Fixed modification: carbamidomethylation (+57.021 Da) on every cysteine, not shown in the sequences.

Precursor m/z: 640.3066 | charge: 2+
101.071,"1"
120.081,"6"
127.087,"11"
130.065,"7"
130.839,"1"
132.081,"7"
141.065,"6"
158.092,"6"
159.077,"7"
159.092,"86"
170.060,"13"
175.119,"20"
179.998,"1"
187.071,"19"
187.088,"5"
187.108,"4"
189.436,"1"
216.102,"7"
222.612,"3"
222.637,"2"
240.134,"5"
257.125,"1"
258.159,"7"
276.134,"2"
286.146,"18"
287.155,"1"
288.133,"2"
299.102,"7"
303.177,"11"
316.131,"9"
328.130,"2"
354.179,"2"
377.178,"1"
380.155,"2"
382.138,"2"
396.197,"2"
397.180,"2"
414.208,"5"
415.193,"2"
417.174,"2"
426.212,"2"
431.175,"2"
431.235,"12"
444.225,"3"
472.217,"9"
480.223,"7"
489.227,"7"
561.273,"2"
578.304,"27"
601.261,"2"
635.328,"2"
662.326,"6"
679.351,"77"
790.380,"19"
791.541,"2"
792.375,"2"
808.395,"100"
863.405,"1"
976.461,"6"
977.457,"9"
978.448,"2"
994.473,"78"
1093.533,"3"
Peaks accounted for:
- y1 +R, 175.119
- y2 +Q, 303.177
- y3 +Q, 431.235
- y4 +F, 578.304
- y5 +T, 679.351
- y6 +E, 808.395
- y7 +W, 994.473
- y8 +V, 1093.533
- b2 +AD, 187.071
- b4 +VW, 472.217
- b5 +E, 601.261
- y1-NH3, 158.092
- y3-NH3, 414.208
- y4-NH3, 561.273
- y5-NH3, 662.326
- y6-H2O, 790.380
- y7-H2O, 976.461
- y7-NH3^2, 489.227
- a2, 159.077
- a4, 444.225
- int QQ, 257.125
- int FQ, 276.134
- int WE-CO, 288.133
- int WE, 316.131
- int WET, 417.174
- imm. Q, 101.071
- imm. F, 120.081
- imm. W, 159.092
Likeliest peptide: ADVWETFQQR
P(correct): 0.99
Chemical formula: C57H82N16O18
Precursor mass error: -0.5 ppm
Protein's organism: Homo sapiens
Residues whose order the peaks leave open: A1-D2

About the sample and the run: In terms of species, the sample is from Homo sapiens. Digestion: trypsin. Acquired with HCD fragmentation.